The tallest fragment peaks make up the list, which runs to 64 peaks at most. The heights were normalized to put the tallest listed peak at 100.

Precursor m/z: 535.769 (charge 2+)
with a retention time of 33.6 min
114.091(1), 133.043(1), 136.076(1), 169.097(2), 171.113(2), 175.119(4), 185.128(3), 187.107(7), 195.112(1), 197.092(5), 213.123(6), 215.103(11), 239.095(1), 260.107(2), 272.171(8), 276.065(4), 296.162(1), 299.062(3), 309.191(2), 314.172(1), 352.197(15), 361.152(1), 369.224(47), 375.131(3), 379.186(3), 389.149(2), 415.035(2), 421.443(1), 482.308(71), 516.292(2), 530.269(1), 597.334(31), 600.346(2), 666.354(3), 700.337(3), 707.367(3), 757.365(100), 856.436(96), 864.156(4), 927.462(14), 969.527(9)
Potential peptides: unassigned
Precursor neutral mass: 1069.523 Da

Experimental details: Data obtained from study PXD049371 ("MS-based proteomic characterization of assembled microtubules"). Source organism: Bos taurus. The study examines whether GDP-tubulin can assemble into microtubules. Proteomics compares the protein content of tubulin purified from bovine brain (Total) with microtubules grown from stable GMPCPP seeds in the presence of GDP-tubulin or GTP-tubulin. Proteins were digested with trypsin. The spectra were recorded on Q Exactive HF.